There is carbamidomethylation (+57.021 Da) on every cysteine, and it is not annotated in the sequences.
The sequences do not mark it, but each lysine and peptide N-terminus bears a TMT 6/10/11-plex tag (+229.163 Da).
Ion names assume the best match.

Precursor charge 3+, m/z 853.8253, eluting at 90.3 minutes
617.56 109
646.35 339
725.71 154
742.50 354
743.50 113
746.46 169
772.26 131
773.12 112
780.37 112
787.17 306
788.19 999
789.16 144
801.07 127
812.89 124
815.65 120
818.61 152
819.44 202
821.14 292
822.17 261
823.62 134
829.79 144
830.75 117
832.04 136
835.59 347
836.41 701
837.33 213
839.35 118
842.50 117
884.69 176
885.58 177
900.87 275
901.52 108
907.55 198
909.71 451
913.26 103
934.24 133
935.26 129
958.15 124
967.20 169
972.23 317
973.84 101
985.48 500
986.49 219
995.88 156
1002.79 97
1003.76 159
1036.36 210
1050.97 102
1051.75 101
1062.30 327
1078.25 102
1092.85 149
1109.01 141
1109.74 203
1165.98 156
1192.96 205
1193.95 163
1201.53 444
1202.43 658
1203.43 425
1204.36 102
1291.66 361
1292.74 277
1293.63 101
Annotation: y3 = 617.56 | b5 = 742.50 | b5 isotope = 743.50 | y4 = 746.46 | b10²⁺ = 787.17 | y9²⁺ = 788.19 | b12²⁺ = 907.55 | y11²⁺ = 909.71 | y12²⁺ = 967.20 | b13²⁺ = 972.23 | b7 = 985.48 | b7 isotope = 986.49 | y13²⁺ = 995.88 | b14²⁺ = 1036.36 | b15²⁺ = 1092.85 | y15²⁺ = 1109.01
Ranked matches: {"LVQGDQDKTEQLEQLK": 0.99}
Elemental formula: C103[13C]12H194N25[15N]3O36
Monoisotopic mass: 2558.4524 Da
Backbone bonds with an ion: 10 of 15
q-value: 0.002
Protein match: Calcium-binding and coiled-coil domain-containing protein 2 (CALCOCO2, Q13137)
Species: Homo sapiens
Neutral mass: 2558.454 Da

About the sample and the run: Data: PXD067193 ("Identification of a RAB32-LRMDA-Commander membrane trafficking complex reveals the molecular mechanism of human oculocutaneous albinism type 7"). Organism: Homo sapiens. Sample details: material: GFP-trap pulldown from cultured cells; treatment: GFP-trap pull-down; method: TMT 10plex, high-pH fractionated, SPS-MS3, Proteome Discoverer result file. The peptides come from proteins digested with trypsin. Precursors were fragmented using CID. Fragment m/z values are accurate only to about 0.5.